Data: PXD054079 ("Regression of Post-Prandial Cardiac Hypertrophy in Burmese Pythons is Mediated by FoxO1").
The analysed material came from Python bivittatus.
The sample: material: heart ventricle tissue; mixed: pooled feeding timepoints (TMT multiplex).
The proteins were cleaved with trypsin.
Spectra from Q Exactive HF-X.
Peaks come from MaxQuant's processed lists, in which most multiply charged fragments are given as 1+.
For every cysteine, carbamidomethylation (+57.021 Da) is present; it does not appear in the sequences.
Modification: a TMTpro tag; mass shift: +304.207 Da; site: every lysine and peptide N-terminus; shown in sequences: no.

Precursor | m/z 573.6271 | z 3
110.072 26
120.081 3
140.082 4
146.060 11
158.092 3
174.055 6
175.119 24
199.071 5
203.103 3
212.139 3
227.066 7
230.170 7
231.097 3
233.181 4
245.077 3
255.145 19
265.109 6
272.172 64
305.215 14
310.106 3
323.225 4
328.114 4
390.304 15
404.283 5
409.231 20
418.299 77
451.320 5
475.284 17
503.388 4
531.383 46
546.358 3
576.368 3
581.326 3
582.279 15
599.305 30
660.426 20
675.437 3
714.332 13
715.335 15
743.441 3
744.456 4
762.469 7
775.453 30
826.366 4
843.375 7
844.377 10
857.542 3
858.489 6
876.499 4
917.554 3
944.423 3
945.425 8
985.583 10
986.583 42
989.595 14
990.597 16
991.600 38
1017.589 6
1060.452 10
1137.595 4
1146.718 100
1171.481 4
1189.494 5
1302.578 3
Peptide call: LIEDTEDW(kyn)HPR - highly likely, 90%
Mods: oxidation to kynurenine on W8 | Molecular formula: C69[13C]7H116N18[15N]2O25 | Explained intensity: 53% | Protein's organism: Python bivittatus
Explained peaks:
  110.072 Imm-H
  158.092 y_1-17
  175.119 y_1
  203.103 internal-TE-28
  227.066 internal-ED-18
  231.097 internal-TE
  245.077 internal-ED
  255.145 y_2-17
  272.172 y_2
  305.215 intact tag
  390.304 a_1
  409.231 y_3
  418.299 b_1
  503.388 a_2
  531.383 b_2
  582.279 y_4-17
  599.305 y_4
  660.426 b_3
  714.332 y_5
  775.453 b_4
  843.375 y_6
  858.489 b_5-18
  876.499 b_5
  944.423 y_7